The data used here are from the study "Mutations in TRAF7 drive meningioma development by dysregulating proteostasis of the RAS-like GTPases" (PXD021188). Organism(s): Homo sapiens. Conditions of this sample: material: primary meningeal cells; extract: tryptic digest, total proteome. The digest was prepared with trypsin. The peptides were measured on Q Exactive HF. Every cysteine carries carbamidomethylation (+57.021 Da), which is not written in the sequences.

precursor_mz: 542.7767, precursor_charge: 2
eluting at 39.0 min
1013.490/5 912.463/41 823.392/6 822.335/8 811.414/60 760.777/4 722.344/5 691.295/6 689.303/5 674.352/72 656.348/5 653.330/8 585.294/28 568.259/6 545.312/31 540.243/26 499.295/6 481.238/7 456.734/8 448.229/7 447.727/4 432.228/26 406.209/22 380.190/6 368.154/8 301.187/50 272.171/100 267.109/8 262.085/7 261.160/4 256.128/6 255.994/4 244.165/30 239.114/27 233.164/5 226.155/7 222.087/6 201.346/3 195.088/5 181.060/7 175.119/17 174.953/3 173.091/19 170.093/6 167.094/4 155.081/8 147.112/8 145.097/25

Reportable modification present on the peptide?
No reportable modification.

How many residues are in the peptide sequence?
10 residues in total.

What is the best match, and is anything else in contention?
ATTHEIMGPK (99%)

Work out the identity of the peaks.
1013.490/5[?] 912.463/41[y8] 823.392/6[?] 822.335/8[?] 811.414/60[y7] 760.777/4[?] 722.344/5[?] 691.295/6[?] 689.303/5[?] 674.352/72[y6] 656.348/5[y6-H2O] 653.330/8[b6] 585.294/28[?] 568.259/6[?] 545.312/31[y5] 540.243/26[b5] 499.295/6[?] 481.238/7[internal THEI] 456.734/8[y8++] 448.229/7[?] 447.727/4[y8-H2O++] 432.228/26[y4] 406.209/22[y7++] 380.190/6[internal HEI] 368.154/8[internal THE] 301.187/50[y3] 272.171/100[?] 267.109/8[internal HE] 262.085/7[?] 261.160/4[?] 256.128/6[b3-H2O] 255.994/4[?] 244.165/30[y2] 239.114/27[internal TH] 233.164/5[?] 226.155/7[y2-H2O] 222.087/6[?] 201.346/3[?] 195.088/5[?] 181.060/7[?] 175.119/17[?] 174.953/3[?] 173.091/19[b2] 170.093/6[?] 167.094/4[?] 155.081/8[b2-H2O] 147.112/8[y1] 145.097/25[a2]

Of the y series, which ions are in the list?
y1, y2, y3, y4, y5, y6, y7 and y8.

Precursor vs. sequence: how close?
Against the calculated m/z of 542.7764, the error is +0.5 ppm.

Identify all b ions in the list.
b2, b5 and b6.